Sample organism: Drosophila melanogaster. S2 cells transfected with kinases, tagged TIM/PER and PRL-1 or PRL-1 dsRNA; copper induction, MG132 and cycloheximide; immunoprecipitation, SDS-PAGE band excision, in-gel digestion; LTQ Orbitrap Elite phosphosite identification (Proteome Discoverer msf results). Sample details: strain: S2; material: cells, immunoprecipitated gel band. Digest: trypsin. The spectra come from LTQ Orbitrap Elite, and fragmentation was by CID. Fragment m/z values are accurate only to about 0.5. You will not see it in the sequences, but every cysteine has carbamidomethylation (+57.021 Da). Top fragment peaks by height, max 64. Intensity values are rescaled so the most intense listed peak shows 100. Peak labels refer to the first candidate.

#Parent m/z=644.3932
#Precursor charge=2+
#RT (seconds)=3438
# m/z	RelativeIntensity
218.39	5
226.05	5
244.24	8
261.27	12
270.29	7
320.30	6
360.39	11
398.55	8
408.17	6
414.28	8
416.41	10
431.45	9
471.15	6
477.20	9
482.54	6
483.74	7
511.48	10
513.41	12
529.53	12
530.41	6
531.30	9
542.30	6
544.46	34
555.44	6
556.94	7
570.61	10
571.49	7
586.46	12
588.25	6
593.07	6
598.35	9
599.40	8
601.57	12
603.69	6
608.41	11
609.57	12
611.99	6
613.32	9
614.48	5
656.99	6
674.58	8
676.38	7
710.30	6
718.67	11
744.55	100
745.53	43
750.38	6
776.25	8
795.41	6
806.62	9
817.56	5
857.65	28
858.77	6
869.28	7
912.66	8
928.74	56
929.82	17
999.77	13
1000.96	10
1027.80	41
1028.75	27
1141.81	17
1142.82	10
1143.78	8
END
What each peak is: y2 at 261.27, y3 at 360.39, y4 at 431.45, y5 at 544.46, y7 at 806.62, b2 at 270.29, b4 at 482.54, b6 at 744.55, b7 at 857.65, b8 at 928.74, b9 at 1027.80, b10 at 1141.81, y2-NH3 at 244.24, y4-NH3 at 414.28, a5 at 601.57, a9 at 999.77, b6 13C at 745.53, b7 13C at 858.77, b8 13C at 929.82, b9 13C at 1028.75, b10 13C at 1142.82
Possible sequences:
#1 RIVLFDIAVNK | 99%
Mods: none; Calculated monoisotopic mass: 1286.7711 Da; Precursor error: +0.6 ppm; Matched intensity: 59%; Backbone bonds with an ion: 7 of 10; From protein: Uncharacterized protein CG7065 (CG7065, Q7YZA2); Location: 348-358; Measured neutral mass: 1286.772 Da